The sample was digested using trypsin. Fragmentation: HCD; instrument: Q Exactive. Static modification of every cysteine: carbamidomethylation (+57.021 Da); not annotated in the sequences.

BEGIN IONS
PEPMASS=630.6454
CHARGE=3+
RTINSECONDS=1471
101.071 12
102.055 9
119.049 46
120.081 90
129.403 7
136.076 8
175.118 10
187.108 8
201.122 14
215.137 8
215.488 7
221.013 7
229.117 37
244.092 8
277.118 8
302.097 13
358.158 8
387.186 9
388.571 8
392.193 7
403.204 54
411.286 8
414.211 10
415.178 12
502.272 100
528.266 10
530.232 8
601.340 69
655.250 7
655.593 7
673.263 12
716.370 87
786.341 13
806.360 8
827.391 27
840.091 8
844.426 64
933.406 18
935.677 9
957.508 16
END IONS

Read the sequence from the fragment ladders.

Precursor neutral mass is 1888.914 Da (m/z 630.6454, charge state 3+).

y series read C-terminus first; origin at water plus a proton (19.018):
y1 175.118: +156.100 = R
y3 403.204: +228.086 = a gap that fits M + P, or N + N (order open)
y4 502.272: +99.068 = V
y5 601.340: +99.068 = V
y6 716.370: +115.030 = D
y7 844.426: +128.056 = Q
y8 957.508: +113.082 = L/I
Beyond the last y ion, up to the whole peptide (MH+): 932.41 = an open gap

b series, N-terminal end first, starting from the mass of a proton (1.007):
b2 229.117: +228.110 = a gap that fits D + L/I, or E + V, or M + P (order open)
b ion 415.178: +186.061 = a gap that fits W, or A + D, or E + G (order open)
b ion 528.266: +113.088 = L/I
b ion 786.341: +258.075 = tentatively E + E

b 786.341 plus y 957.508 differs from the neutral mass plus two protons by 147.08 = F

What the steps support is {228.110}{186.061}L{258.075}FLQDVV{228.086}R; they leave the rest open. L is written for L/I.

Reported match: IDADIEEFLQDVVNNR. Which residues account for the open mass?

The gap of 228.110 is ID, calculated 228.111.
The gap of 186.061 is AD, calculated 186.064.
The gap of 258.075 is EE, calculated 258.085.
The gap of 228.086 is NN, calculated 228.086.
Peptide mass: 1888.917 Da (calculated).

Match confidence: almost certain, 99%
Fragment ions: 175.118 y1, 403.204 y3, 502.272 y4, 601.340 y5, 716.370 y6, 844.426 y7, 957.508 y8, 229.117 b2, 415.178 b4, 528.266 b5, 786.341 b7, 827.391 y7-17, 201.122 a2, 387.186 a4, 244.092 internal QD, 277.118 internal EF, 302.097 internal DAD, 358.158 internal DIE, 101.071 imm. Q, 102.055 imm. E, 120.081 imm. F